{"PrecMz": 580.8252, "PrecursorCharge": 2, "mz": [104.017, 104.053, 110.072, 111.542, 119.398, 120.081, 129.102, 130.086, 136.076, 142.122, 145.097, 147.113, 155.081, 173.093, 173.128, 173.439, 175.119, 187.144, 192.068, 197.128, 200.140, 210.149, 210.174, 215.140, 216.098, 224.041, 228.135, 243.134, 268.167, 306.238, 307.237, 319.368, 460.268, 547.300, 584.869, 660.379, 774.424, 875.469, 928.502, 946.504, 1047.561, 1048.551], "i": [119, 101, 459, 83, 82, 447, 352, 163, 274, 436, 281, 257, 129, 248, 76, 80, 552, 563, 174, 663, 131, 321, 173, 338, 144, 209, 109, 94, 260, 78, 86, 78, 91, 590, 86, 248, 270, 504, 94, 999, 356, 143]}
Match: ITATNISWVR (secure, 99%)
Calculated mass: 1159.6350 Da
Error: +0.8 ppm
Explained intensity: 60%
Backbone bonds with an ion: 8 of 9
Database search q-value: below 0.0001
Protein match: tRNA-specific 2-thiouridylase MnmA (mnmA, O35020)
Position in protein: 284-293
Species: Bacillus subtilis
Observed mass: 1159.636 Da
Residues the ladder does not order: W8-V9
Fragment matches: y8 946.504 | b2-H2O 197.128 | y4 547.300 | a2 187.144 | y1 175.119 | y7 875.469 | y9 1047.561 | b2 215.140 | int. TA-CO 145.097 | y6 774.424 | b3-H2O 268.167 | y5 660.379 | int. TA 173.093 | int. TN 216.098 | int. NI-CO 200.140 | int. TA-H2O 155.081 | int. NI 228.135 | y8-H2O 928.502 | y3 460.268

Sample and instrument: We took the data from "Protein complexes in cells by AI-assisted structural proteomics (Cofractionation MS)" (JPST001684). Sample origin: Bacillus subtilis subsp. subtilis str. 168. Recorded for this sample: strain: 168. Digest: trypsin. Analysis was carried out on Q Exactive.